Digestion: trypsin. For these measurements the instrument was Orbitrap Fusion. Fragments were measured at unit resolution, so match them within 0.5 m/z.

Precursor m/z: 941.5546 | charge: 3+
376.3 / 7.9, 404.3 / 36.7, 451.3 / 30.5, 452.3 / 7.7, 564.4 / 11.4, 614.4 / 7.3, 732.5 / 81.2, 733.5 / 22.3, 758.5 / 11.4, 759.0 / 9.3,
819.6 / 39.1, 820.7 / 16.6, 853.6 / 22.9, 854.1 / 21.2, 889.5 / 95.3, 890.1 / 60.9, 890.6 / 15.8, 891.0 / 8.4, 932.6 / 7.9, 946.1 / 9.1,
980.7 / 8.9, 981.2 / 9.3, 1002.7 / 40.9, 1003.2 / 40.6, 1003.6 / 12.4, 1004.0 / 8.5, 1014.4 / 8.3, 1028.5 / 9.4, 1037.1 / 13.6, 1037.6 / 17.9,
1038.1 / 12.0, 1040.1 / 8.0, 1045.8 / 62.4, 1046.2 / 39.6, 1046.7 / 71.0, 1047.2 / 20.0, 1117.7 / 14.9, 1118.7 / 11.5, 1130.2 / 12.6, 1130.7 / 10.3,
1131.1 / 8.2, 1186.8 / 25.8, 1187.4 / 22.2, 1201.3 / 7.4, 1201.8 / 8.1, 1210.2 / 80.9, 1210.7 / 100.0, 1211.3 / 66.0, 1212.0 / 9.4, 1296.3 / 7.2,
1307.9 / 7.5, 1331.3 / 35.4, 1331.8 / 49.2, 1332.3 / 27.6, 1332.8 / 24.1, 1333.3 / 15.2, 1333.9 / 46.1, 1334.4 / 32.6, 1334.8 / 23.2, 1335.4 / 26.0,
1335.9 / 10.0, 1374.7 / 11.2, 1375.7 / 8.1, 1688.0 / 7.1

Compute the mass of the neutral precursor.
Take the m/z, subtract 1.00728, multiply what remains by 3, and you get 2821.642 Da.

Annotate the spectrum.
y1 451.3, y2 564.4, y4 732.5, y5 819.6, y6 932.6, y7 1045.8, y9 1307.9, y12++ 853.6, y19++ 1210.2, b1 404.3, b3 614.4, b8 1117.7, b11++ 758.5, b13++ 889.5, b14++ 946.1, b16++ 1046.2, b18++ 1130.2, b19++ 1186.8, y12-H2O 1688.0, y19-H2O++ 1201.3, b16-H2O++ 1037.1, a1 376.3, b7 or b15++ 1002.7, y1 iso1 452.3, y4 iso1 733.5, y5 iso1 820.7, b8 iso1 1118.7

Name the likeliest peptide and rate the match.
(tmtpro)-VPISLSTDRLEFDLLSPAIK(tmtpro)
Posterior probability: 0.99

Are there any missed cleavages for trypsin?
1, after R9.

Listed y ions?
y1, y2, y4, y5, y6, y7, y9, y12 and y19.

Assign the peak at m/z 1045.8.
m/z 1045.8 is due to y7, that is, the last 7 residues (LLSPAIK), charge 1+.